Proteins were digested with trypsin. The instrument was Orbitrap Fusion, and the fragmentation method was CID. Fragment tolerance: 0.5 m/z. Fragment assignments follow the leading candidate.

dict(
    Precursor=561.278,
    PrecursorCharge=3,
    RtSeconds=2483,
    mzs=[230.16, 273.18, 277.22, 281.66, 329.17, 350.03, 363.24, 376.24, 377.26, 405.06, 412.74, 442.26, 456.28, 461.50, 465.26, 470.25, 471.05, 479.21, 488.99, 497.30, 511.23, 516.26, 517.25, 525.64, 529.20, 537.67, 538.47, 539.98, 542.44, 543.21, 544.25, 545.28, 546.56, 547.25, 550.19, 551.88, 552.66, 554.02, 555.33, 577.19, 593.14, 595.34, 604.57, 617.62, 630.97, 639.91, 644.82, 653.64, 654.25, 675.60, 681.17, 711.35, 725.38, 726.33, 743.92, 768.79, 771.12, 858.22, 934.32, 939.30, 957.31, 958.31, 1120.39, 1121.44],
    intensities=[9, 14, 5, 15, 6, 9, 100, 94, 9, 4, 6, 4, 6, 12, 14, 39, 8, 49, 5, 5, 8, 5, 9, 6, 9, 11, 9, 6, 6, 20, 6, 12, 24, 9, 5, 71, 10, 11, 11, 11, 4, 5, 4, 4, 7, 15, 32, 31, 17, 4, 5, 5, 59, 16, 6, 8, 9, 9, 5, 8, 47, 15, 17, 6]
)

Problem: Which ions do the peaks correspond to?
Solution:
mz,ion
376.24,y1 +K[+229.1629]
281.66,y2 2+ +W
725.38,y3 +Y
363.24,y3 2+
412.74,y4 2+ +V
456.28,y5 2+ +S
277.22,b2 +FE
771.12,b7
858.22,b8 +S
957.31,b9 +V
479.21,b9 2+
1120.39,b10 +Y
653.64,b11 2+ +W
545.28,y2-NH3
939.30,b9-H2O
470.25,b9-H2O 2+
551.88,b10-H2O 2+
644.82,b11-H2O 2+
555.33,parent-H2O 3+
377.26,y1 13C
726.33,y3 13C
958.31,b9 13C
1121.44,b10 13C

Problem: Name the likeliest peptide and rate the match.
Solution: FEHGGQDSVYWK[+229.1629], 99%